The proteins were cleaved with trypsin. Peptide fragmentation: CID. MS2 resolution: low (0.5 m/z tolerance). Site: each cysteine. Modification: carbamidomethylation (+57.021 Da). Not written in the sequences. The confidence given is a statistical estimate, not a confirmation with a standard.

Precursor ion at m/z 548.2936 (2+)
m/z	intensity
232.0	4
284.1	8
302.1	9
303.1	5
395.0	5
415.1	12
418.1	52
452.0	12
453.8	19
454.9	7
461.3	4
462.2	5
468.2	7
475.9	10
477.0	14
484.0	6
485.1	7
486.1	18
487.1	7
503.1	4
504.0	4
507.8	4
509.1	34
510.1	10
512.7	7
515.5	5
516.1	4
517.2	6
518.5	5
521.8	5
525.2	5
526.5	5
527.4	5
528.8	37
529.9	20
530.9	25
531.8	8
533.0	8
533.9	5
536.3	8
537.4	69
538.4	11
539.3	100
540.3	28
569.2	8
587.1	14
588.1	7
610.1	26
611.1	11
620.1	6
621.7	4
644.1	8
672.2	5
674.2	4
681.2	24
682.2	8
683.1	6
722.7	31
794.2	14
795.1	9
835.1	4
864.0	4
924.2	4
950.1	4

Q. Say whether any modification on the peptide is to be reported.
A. The answer is no.

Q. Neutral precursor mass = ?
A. A neutral mass of 1094.573 Da follows from (m/z − 1.00728) × 2.

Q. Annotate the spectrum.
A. 232.0 (y2), 284.1 (b3-H2O), 302.1 (b3), 395.0 (y3), 415.1 (b4), 452.0 (y4), 468.2 (b5-H2O), 486.1 (b5), 487.1 (b5 iso1), 509.1 (y5), 510.1 (y5 iso1), 539.3 (p-H2O++), 569.2 (b6-H2O), 587.1 (b6), 588.1 (b6 iso1), 610.1 (y6), 611.1 (y6 iso1), 644.1 (b7), 681.2 (y7), 682.2 (y7 iso1), 794.2 (y8), 795.1 (y8 iso1)

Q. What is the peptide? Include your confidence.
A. STILATGGYGR
P(correct): 99%
Alternative assignments: n/a

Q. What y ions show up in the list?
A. y2, y3, y4, y5, y6, y7 and y8.

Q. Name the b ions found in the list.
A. b3, b4, b5, b6 and b7.